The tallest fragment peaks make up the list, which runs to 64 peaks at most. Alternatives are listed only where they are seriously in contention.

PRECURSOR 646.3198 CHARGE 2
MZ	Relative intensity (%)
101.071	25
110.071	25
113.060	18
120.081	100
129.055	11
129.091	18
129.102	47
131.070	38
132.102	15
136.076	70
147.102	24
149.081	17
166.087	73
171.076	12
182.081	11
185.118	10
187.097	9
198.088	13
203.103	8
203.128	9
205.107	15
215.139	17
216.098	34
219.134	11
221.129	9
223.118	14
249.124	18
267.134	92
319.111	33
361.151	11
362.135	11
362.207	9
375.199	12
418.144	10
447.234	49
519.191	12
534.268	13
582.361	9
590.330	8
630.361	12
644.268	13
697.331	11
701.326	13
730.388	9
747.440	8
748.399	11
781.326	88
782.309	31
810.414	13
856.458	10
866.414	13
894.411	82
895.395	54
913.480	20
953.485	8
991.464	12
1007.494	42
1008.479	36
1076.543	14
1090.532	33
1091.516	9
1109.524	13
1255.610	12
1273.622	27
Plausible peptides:
  QSYGPEHLLTF, near certain, 99%
Modifications: none | Theoretical neutral mass: 1290.6245 Da | Bond coverage: 6 of 10 | Source protein: Vacuolar protein sorting-associated protein 33B (VPS33B, Q9H267) | Position in protein: 424-434 | Observed mass: 1290.625 Da | Order not fixed by the main ion series: Q1-S2, P5-E6, H7-L9
Annotated peaks:
101.071  a(1)
110.071  imm H
120.081  imm F
136.076  imm Y
166.087  y(1)
198.088  b(2)-H2O
215.139  int(LT)
216.098  b(2)
249.124  y(2)-H2O
267.134  y(2)
361.151  b(3)-H2O
362.135  b(3)-NH3
362.207  y(3)-H2O
590.330  int(PEHLL)
630.361  y(5)
644.268  b(6)-H2O
781.326  b(7)-H2O
782.309  b(7)-NH3
856.458  y(7)
894.411  b(8)-H2O
895.395  b(8)-NH3
913.480  y(8)
1007.494  b(9)-H2O
1008.479  b(9)-NH3
1076.543  y(9)
1109.524  b(10)-NH3

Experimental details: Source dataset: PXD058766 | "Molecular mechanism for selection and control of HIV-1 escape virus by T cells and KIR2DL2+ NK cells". The study's record names Homo sapiens and Human immunodeficiency virus 1. Recorded for this sample: strain: CD4.221-C*12:02; material: B lymphoblastoid cells; treatment: HIV-1 NL4-3 PolV472A infection; genotype: virus Pol V472A mutant; time: 3 days post infection; extract: HLA class I peptides (W6/32 immunoprecipitation); fraction: even fraction pool. Prep note: protease digestion skipped. Run on Q Exactive HF.